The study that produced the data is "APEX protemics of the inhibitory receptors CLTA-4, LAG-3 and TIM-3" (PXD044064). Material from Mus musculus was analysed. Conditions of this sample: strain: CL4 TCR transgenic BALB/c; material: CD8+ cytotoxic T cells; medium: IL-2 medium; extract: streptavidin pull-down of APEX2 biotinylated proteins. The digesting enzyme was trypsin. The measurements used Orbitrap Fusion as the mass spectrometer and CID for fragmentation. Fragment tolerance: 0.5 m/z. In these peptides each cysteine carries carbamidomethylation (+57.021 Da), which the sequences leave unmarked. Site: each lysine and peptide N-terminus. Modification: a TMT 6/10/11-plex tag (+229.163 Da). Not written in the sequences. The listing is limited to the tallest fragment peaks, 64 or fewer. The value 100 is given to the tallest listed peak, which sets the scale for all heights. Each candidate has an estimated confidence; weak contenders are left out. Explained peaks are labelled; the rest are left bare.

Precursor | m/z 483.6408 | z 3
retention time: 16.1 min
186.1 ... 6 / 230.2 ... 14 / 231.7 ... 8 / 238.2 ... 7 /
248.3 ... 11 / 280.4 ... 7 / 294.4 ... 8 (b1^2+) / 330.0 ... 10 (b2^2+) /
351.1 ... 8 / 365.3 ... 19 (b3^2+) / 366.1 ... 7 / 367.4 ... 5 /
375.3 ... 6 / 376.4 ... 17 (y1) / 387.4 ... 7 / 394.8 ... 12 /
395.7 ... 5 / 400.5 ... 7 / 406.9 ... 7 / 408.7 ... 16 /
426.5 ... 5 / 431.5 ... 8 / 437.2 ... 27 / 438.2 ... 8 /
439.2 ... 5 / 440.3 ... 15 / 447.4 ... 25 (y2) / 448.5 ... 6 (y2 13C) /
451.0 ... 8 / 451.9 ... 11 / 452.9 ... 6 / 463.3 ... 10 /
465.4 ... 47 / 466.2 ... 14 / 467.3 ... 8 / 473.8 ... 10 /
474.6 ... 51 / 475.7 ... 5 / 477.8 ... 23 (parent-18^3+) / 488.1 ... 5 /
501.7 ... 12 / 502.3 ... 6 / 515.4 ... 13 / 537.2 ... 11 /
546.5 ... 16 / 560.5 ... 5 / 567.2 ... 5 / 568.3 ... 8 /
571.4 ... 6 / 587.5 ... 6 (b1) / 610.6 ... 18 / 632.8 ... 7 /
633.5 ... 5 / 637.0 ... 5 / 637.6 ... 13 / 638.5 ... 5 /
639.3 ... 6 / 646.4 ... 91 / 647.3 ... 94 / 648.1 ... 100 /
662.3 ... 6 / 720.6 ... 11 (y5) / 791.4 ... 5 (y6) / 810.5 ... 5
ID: KAASGEAK (0.90)
Formula: C55[13C]12H116N13[15N]3O18
Calculated monoisotopic mass: 1447.8967 Da
Precursor mass error: +2.7 ppm
Bond coverage: 5 of 7
Precursor neutral mass: 1447.901 Da
Order not shown by the fragments: S4-E6